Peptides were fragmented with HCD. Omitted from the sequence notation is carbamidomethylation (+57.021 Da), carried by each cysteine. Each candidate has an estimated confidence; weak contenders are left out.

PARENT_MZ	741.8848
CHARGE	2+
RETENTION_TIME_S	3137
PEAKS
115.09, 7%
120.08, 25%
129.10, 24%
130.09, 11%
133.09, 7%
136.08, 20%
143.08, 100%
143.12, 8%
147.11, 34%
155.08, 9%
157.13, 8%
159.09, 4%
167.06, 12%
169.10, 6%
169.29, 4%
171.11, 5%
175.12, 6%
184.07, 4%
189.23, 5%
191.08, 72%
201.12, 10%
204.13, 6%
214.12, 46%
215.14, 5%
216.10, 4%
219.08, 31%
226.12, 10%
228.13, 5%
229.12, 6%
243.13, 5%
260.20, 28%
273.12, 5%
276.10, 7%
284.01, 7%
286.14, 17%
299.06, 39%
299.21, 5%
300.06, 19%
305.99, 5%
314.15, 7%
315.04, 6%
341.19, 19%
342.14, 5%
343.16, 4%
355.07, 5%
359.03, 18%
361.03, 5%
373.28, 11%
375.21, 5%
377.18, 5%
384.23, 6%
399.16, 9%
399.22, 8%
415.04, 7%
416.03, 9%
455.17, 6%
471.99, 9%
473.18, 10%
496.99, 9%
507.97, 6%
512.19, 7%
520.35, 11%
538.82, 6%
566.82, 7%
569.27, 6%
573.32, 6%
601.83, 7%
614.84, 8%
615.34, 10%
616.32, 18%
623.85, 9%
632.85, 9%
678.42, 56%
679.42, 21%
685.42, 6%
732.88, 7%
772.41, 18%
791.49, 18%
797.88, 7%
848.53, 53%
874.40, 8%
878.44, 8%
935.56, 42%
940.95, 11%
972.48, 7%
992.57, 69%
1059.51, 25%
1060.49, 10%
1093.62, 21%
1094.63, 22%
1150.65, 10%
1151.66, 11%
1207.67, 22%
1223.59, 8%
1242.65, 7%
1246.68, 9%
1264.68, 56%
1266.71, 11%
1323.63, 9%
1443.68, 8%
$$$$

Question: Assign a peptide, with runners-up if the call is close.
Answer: SMGGGTGSGLGTFLLK [0.99]

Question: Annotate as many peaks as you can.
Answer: a2+ (191.08); y10+ (992.57); y6+ (678.42); y14+ (1264.68); y8+ (848.53); y9+ (935.56); y1+ (147.11); b2+ (219.08); y2+ (260.20); F immonium (120.08); y1-H2O+ (129.10); y11+ M+1 (1094.63); y13+ (1207.67); y11+ (1093.62); y7+ (791.49); y12+ M+1 (1151.66); y3+ (373.28); y1-NH3+ (130.09); y4+ (520.35); y12+ (1150.65); b6-H2O+ (473.18); y14-H2O+ (1246.68); y14++ (632.85); y14-H2O++ (623.85); int GL-CO (143.12); y12-H2O++ (566.82); b3+ (276.10); precursor-H2O++ (732.88); int GGGT (273.12); int GL (171.11); int GLG (228.13); int GGT (216.10)

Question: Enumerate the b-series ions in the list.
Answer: b2 and b3.

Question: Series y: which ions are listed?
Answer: y1, y2, y3, y4, y6, y7, y8, y9, y10, y11, y12, y13 and y14.

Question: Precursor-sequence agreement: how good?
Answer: We calculate m/z 741.8847, so the error is +0.2 ppm.